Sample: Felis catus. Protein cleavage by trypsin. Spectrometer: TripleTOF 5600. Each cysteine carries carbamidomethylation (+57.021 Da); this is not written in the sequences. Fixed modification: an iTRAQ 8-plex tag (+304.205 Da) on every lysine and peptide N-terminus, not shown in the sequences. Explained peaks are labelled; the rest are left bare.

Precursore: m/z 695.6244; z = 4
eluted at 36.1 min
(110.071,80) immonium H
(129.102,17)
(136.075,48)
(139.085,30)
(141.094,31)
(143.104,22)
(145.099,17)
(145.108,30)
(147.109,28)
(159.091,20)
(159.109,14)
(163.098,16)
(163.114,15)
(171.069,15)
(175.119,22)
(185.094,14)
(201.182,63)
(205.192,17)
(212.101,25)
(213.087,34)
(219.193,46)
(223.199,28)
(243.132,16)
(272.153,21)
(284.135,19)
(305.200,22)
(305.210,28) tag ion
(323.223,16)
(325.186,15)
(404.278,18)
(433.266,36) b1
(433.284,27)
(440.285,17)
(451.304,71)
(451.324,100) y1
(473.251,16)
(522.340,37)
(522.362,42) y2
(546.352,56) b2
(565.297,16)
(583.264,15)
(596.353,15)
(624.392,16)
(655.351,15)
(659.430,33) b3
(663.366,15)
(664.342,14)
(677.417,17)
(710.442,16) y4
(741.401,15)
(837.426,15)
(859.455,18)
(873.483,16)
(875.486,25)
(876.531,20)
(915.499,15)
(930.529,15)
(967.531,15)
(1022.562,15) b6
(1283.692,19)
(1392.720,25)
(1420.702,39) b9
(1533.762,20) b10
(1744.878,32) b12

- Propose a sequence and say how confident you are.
  QLLTDFCTHLPNLPDSTAK
How sure: 0.99